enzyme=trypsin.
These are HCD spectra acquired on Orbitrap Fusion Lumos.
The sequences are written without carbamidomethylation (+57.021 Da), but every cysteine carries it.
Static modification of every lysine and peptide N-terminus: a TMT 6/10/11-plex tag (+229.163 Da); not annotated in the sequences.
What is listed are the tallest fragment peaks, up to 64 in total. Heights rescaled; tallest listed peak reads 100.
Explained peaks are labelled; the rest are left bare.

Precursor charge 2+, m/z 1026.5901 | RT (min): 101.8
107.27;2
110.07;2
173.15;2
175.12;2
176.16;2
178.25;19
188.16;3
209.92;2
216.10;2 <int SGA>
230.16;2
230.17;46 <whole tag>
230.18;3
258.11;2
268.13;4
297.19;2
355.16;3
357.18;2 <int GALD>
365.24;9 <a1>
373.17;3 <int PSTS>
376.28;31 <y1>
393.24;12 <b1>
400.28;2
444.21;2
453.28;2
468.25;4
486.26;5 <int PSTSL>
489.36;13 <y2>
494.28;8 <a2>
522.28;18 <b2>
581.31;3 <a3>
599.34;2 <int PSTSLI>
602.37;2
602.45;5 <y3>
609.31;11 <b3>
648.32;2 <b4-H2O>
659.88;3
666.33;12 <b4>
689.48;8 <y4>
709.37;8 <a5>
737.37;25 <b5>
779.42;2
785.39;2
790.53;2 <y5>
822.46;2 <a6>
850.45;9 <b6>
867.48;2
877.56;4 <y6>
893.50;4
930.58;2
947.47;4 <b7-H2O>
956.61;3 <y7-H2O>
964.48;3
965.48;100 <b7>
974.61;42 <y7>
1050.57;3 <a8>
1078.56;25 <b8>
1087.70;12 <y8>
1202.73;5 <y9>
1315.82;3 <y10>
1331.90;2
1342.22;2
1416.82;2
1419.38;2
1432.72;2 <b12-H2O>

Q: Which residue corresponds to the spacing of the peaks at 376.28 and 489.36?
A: Subtraction gives 113.08, which matches the residue mass of leucine or isoleucine (L/I) (113.08).

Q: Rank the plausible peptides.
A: YESGALDIPSTSLIK [almost certain, 99%]

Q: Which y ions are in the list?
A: y1, y2, y3, y4, y5, y6, y7, y8, y9 and y10.